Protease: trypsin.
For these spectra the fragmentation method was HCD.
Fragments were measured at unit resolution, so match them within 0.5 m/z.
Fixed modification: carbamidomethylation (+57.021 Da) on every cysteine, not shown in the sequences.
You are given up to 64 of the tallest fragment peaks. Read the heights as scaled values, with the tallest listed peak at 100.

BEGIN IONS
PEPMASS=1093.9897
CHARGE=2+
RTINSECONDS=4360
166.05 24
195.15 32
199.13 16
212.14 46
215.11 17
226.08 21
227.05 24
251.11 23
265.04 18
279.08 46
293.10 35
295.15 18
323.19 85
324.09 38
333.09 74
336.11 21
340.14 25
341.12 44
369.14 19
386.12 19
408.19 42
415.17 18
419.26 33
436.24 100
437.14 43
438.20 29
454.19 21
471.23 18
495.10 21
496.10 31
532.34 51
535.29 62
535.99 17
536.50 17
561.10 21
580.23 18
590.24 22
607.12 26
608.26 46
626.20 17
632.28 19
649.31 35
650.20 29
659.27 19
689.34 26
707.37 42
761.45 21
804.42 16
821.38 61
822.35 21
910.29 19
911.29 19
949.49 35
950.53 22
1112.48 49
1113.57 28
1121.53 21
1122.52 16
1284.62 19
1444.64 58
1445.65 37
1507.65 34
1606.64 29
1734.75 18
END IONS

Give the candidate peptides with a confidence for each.
ATPPQIVNGDQYCGDYELF
Confidence: firm, 99%
Lower-ranked matches: none found

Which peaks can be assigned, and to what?
y1 = 166.05, y2 = 279.08, y3 = 408.19, b5 = 495.10, b6 = 608.26, b7 = 707.37, b8 = 821.38, b11 = 1121.53, b12 = 1284.62, b13 = 1444.64, b6-H2O = 590.24, b7-H2O = 689.34, b8-NH3 = 804.42, a6 = 580.23, b8 isotope = 822.35, b11 isotope = 1122.52, b13 isotope = 1445.65

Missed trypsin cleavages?
No.

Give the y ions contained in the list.
y1, y2 and y3.

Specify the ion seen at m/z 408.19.
m/z 408.19 corresponds to y3, i.e. the last 3 residues (ELF), charge 1+.

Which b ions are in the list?
b5, b6, b7, b8, b11, b12 and b13.